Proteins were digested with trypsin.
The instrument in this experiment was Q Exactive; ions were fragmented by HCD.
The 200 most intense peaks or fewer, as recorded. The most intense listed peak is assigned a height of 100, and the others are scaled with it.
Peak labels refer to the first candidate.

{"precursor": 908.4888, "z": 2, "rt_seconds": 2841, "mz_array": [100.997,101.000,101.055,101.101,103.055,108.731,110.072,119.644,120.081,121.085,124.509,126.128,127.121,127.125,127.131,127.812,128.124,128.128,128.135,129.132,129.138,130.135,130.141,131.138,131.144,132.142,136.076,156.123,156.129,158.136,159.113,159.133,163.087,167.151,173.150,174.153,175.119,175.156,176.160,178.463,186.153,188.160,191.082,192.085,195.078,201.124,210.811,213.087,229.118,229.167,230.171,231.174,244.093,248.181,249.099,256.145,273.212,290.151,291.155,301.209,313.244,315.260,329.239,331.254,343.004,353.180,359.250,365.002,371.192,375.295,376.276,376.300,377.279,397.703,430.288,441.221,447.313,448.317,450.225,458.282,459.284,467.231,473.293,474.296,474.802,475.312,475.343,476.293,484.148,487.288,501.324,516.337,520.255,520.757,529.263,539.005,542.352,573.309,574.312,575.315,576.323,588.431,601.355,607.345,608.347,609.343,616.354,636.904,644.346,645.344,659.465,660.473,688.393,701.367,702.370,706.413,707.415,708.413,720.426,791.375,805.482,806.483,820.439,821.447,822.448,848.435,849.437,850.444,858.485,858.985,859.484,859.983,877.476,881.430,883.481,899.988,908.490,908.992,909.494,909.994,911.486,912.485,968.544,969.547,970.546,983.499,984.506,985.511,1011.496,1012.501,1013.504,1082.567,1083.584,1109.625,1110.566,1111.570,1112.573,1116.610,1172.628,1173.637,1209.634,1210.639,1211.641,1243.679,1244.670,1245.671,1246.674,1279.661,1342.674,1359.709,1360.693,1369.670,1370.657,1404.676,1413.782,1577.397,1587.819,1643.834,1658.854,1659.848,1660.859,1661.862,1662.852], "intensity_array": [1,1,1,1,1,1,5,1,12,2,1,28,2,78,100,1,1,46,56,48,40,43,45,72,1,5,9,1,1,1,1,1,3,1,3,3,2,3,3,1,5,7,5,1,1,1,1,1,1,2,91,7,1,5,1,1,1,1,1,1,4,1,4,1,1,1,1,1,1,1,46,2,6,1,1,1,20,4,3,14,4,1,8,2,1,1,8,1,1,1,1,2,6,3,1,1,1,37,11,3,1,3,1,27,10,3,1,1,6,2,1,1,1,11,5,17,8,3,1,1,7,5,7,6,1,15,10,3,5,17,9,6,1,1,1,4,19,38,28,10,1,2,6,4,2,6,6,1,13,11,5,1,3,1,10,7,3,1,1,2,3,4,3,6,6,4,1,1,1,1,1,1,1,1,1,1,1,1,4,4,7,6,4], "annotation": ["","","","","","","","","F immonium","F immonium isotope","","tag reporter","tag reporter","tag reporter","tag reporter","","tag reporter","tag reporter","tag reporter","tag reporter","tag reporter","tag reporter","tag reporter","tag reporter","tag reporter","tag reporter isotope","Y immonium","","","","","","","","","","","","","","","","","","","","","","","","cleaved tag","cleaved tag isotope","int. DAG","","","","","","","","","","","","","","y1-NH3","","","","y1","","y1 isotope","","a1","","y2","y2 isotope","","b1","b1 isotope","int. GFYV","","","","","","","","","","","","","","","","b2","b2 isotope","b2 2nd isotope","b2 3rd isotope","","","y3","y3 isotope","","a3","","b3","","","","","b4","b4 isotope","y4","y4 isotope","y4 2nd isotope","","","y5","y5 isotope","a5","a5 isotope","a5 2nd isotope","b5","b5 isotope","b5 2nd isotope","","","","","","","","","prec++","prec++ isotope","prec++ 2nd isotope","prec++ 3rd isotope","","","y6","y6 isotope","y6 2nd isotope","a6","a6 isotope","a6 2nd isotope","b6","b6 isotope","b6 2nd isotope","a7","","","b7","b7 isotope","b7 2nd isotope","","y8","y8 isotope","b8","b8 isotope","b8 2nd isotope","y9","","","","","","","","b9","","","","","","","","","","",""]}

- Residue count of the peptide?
  Peptide length = 11 residues.

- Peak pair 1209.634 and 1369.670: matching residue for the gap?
  The difference is 160.036, which corresponds to cysteine (C) with carbamidomethylation, residue mass 160.031.

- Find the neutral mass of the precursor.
  1814.963 Da, found by subtracting 1.00728 from the m/z and multiplying the difference by 2.

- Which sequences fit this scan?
  1. [TMT6plex]-K[Succinyl]DAGFYVVC[Carbamidomethyl]AK[TMT6plex] (confidence 90%)

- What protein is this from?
  Titin (Ttn, A2ASS6), residues 32883 to 32893.

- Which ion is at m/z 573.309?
  The peak at m/z 573.309 comes from b2, that is, the first 2 residues (KD), charge 1+.

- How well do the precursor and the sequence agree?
  Calc. m/z 908.4894, error -0.7 ppm.

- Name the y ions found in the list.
  y1, y2, y3, y4, y5, y6, y8 and y9.